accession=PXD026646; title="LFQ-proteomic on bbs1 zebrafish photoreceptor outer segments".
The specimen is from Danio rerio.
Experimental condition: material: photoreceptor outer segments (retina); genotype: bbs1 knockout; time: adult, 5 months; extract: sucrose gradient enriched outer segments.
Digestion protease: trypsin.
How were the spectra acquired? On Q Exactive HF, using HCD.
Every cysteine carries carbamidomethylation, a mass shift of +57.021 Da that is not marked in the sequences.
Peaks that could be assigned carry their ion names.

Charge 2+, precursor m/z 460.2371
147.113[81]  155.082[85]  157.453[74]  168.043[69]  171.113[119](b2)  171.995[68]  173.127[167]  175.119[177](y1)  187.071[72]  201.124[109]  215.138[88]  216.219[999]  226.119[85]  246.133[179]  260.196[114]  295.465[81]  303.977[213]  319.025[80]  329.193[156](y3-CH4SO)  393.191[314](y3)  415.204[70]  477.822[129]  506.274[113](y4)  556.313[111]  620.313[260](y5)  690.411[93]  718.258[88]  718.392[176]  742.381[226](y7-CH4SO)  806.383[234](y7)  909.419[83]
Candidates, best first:
1. LGENIAM[Oxidation]R (99%)
PTMs: oxidation on M7; Theoretical neutral mass: 918.4593 Da; Error: +0.4 ppm; Bond coverage: 6 of 7; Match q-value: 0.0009; Source protein: Elongation factor Ts, mitochondrial (tsfm, A1A5Z3); Observed mass: 918.460 Da; Stretches of unproven order: A6-M7